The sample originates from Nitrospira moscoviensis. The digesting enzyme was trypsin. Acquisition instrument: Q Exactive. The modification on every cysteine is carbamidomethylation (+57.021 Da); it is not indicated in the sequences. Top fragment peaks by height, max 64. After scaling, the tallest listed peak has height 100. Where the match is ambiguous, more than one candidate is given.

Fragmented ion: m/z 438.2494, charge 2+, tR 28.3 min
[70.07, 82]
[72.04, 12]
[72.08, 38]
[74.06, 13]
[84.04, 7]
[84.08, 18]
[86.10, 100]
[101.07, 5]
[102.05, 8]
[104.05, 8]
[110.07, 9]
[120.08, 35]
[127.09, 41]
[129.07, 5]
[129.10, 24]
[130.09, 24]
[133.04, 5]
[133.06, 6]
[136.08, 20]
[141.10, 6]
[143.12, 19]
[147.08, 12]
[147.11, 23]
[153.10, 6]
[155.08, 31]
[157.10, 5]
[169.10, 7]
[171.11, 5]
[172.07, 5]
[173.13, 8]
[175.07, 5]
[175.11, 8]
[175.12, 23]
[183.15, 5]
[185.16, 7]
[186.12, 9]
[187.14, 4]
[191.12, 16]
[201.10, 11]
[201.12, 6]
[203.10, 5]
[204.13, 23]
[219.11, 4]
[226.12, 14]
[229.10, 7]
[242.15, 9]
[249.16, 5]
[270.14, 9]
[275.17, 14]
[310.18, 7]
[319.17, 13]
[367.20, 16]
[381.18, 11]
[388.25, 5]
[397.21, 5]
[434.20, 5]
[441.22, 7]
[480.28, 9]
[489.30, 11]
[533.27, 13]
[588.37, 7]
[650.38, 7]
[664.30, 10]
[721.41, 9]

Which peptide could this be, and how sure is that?
GPAAVLYGK (99%)

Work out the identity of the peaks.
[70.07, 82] imm. P
[72.04, 12] n/a
[72.08, 38] imm. V
[74.06, 13] n/a
[84.04, 7] n/a
[84.08, 18] imm. K-NH3
[86.10, 100] imm. L/I
[101.07, 5] n/a
[102.05, 8] n/a
[104.05, 8] n/a
[110.07, 9] n/a
[120.08, 35] n/a
[127.09, 41] a2
[129.07, 5] n/a
[129.10, 24] y1-H2O
[130.09, 24] y1-NH3
[133.04, 5] n/a
[133.06, 6] n/a
[136.08, 20] imm. Y
[141.10, 6] internal-PA-CO
[143.12, 19] internal-AV-CO
[147.08, 12] n/a
[147.11, 23] y1
[153.10, 6] n/a
[155.08, 31] b2
[157.10, 5] n/a
[169.10, 7] internal-PA
[171.11, 5] internal-AV
[172.07, 5] n/a
[173.13, 8] n/a
[175.07, 5] n/a
[175.11, 8] n/a
[175.12, 23] n/a
[183.15, 5] n/a
[185.16, 7] n/a
[186.12, 9] y2-H2O
[187.14, 4] n/a
[191.12, 16] n/a
[201.10, 11] n/a
[201.12, 6] n/a
[203.10, 5] n/a
[204.13, 23] y2
[219.11, 4] n/a
[226.12, 14] b3
[229.10, 7] n/a
[242.15, 9] internal-AAV
[249.16, 5] n/a
[270.14, 9] n/a
[275.17, 14] n/a
[310.18, 7] n/a
[319.17, 13] n/a
[367.20, 16] y3
[381.18, 11] n/a
[388.25, 5] n/a
[397.21, 5] n/a
[434.20, 5] n/a
[441.22, 7] n/a
[480.28, 9] y4
[489.30, 11] n/a
[533.27, 13] n/a
[588.37, 7] n/a
[650.38, 7] y6
[664.30, 10] n/a
[721.41, 9] y7

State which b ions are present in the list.
b2 and b3.

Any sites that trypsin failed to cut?
Missed cleavages: none.

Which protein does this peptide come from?
TonB-dependent receptor (NITMOv2_1614, A0A0K2GAR6), residues 169 to 177.